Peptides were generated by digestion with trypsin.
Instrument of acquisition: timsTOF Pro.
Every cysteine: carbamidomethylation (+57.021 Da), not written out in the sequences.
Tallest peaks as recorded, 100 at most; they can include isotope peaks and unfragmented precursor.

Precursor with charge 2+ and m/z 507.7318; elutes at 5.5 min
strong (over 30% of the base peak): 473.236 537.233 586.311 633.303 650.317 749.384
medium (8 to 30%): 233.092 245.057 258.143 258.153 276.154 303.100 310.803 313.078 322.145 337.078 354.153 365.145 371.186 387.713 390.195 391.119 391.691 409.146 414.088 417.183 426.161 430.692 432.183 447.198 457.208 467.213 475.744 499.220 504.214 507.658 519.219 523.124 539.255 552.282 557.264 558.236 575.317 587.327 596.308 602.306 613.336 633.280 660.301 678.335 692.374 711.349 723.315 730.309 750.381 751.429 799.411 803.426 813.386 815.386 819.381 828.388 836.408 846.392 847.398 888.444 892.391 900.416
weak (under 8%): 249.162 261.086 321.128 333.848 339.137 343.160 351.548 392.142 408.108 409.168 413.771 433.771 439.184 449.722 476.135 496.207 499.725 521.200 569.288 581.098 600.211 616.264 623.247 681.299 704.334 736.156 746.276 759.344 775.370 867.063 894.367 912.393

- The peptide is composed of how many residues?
  8 residues in total.

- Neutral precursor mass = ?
  1013.449 Da [(m/z − 1.00728) × 2].

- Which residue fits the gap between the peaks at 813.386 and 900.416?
  Spacing 87.030 -> serine (S), residue mass 87.032.

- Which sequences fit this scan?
  NSYLM[Oxidation]NEK
Certainty: 0.99

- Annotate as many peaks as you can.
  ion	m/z
y2	276.154
y3	390.195
y4	537.233
y5	650.317
y6	813.386
y7	900.416
b3	365.145
y2-H2O	258.143
y4-CH4SO	473.236
y4-H2O	519.219
y5-NH3	633.280
y6-CH4SO	749.384
y7-CH4SO	836.408
precursor-NH3++	499.220
int LM[Oxidation]NE	504.214
precursor-NH3++ isotope	499.725
y6-CH4SO isotope	750.381

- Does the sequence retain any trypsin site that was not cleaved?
  None present.